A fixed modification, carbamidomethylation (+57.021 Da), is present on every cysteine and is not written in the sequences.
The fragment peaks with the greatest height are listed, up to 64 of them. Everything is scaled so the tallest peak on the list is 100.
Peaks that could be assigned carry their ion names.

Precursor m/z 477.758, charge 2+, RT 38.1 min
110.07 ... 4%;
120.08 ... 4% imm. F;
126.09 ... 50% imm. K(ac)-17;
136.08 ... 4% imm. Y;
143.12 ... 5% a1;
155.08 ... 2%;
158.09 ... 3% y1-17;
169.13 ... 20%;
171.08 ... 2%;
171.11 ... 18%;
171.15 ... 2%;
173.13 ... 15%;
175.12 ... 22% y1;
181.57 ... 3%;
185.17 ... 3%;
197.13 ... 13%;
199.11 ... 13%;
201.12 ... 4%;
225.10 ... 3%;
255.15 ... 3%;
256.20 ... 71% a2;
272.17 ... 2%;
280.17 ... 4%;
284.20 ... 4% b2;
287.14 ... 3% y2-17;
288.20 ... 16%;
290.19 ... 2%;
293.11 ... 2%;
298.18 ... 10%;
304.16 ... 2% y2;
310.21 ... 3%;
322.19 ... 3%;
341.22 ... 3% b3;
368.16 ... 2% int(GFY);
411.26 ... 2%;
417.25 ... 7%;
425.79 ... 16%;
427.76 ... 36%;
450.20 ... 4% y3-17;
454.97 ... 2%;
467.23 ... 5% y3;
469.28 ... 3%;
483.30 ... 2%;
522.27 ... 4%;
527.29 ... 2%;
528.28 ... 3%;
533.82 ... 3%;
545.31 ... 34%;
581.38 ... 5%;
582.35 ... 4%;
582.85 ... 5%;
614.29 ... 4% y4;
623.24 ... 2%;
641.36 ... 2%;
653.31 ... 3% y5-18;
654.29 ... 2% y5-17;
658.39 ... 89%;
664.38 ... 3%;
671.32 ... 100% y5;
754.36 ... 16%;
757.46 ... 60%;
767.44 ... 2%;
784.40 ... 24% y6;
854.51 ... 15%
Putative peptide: K[Acetyl]IGFYER
Reliability: 99%
Monoisotopic mass: 953.4971 Da
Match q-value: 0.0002
Protein match: DNA topoisomerase 2 (TOP2, P06786)
Protein positions: 957-963
Order not fixed by the main ion series: none

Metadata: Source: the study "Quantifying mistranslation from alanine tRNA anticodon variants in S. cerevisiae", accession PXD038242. Sample: Saccharomyces cerevisiae. Sample conditions: material: cells; medium: medium lacking leucine and uracil. Protease for the digest: trypsin. Acquired on Orbitrap Eclipse with HCD.